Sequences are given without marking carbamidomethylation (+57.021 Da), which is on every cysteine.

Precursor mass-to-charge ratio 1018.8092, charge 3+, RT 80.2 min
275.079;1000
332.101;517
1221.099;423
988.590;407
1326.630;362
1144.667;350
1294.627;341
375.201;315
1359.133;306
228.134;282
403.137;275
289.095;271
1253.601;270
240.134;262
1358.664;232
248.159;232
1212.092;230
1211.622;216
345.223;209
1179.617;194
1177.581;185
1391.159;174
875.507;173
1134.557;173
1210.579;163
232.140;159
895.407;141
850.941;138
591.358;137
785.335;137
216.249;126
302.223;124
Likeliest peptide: NCGAFSSEEVEDYM(ox)KM(ox)GVLNGLFVLGR 0.90
Modifications: oxidation on M14 and oxidation on M16
Chemical formula: C131H204N34O44S3
Calculated mass: 3053.3933 Da
Precursor error: +4.1 ppm
Bonds covered: 9 of 26
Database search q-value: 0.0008
From protein: ATP citrate synthase (ASPBRDRAFT_113236, A0A1L9V0Q9)
Protein positions: 584-610
Protein's organism: Aspergillus brasiliensis
Precursor neutral mass: 3053.406 Da
Ion assignments: int LN at 228.134, y2 at 232.140, b2 at 275.079, int CGA at 289.095, b3 at 332.101, y3 at 345.223, b4 at 403.137, y5 at 591.358, y8 at 875.507, y9 at 988.590, y11 at 1144.667, y23-CH4SO^2 at 1294.627, y23^2 at 1326.630

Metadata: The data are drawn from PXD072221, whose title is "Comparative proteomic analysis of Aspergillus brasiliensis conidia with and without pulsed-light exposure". The biological source of the sample is Aspergillus brasiliensis CBS 101740. Recorded for this sample: strain: CBS 101740; material: conidia; treatment: untreated control; dose: 0 J/cm2. The proteins underwent trypsin digestion. Spectra were acquired on Q Exactive HF.